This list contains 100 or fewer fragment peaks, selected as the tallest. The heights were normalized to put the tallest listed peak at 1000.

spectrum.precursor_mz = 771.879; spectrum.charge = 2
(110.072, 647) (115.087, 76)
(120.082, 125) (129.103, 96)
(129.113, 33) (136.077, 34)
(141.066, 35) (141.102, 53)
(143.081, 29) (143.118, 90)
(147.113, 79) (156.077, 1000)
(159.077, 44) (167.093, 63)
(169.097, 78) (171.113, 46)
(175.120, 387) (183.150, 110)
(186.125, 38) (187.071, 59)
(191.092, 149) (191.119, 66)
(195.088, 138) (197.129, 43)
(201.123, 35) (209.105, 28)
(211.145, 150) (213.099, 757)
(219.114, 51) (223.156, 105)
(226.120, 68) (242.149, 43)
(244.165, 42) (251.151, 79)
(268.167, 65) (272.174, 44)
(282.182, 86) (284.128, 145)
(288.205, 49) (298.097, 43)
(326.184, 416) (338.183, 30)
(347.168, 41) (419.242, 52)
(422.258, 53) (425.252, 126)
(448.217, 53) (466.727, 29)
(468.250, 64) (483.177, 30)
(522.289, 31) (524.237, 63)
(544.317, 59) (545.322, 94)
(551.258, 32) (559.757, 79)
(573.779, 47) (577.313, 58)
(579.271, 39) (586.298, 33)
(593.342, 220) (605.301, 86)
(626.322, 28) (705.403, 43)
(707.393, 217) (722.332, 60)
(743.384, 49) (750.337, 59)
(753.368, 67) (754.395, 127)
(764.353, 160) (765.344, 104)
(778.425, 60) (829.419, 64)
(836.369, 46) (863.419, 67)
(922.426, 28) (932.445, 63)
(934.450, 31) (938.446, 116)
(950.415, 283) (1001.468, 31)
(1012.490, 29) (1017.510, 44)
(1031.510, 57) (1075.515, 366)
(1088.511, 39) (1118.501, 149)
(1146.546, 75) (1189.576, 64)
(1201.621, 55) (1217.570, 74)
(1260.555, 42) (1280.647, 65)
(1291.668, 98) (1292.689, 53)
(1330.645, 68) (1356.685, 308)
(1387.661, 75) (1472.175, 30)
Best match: GEPLAHC(+57.02)ANPAVLGH (prob. 99%)
Formula: C66H103N21O20S | Calculated mass: 1541.7409 Da | Matched intensity: 66% | Bond coverage: 13 of 14 | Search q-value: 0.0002 | Measured neutral mass: 1541.743 Da | Residues whose order the peaks leave open: G1-E2
Identified fragments: y1 +H (156.077) | y2 +G (213.099) | y3 +L (326.184) | y4 +V (425.252) | y6 +PA (593.342) | y7 +N (707.393) | y8 +A (778.425) | y9 +C(+57.02) (938.446) | y10 +H (1075.515) | y11 +A (1146.546) | y11^2 (573.779) | y13 +PL (1356.685) | b2 +GE (187.071) | b3 +P (284.128) | b5 +LA (468.250) | b6 +H (605.301) | b7 +C(+57.02) (765.344) | b8 +A (836.369) | b9 +N (950.415) | b10^2 +P (524.237) | b11 +A (1118.501) | b11^2 (559.757) | b12 +V (1217.570) | b13 +L (1330.645) | b14 +G (1387.661) | y2-H2O (195.088) | a2 (159.077) | a6 (577.313) | a9 (922.426) | a12 (1189.576) | int. PA-CO (141.102) | int. AV-CO (143.118) | int. PA (169.097) | int. AV (171.113) | int. PL-CO (183.150) | int. AH (209.105) | int. PL (211.145) | int. PAV (268.167) | int. PLA (282.182) | int. HC(+57.02) (298.097) | int. PLAH (419.242) | int. HC(+57.02)AN (483.177) | int. PLAHC(+57.02) (579.271) | immonium H (110.072)

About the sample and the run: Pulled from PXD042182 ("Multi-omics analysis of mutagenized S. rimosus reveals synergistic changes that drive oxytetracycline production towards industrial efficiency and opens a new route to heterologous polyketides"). organism=Streptomyces rimosus subsp. rimosus. Multi-omics comparison of wild-type Streptomyces rimosus with a classical-mutagenesis oxytetracycline hyperproducer, and a derivative in which the oxytetracycline cluster was deleted, grown in mannitol minimal medium. Label-free proteomes were taken during the oxytetracycline production phase (24 h) in biological triplicates. The runs here are MaxQuant peak-list partitions that each contain spectra from all samples. Sample conditions: material: cells. Cleavage enzyme: trypsin. MS/MS acquired on Q Exactive HF. The software merged each recognised isotope cluster into one peak at charge 1.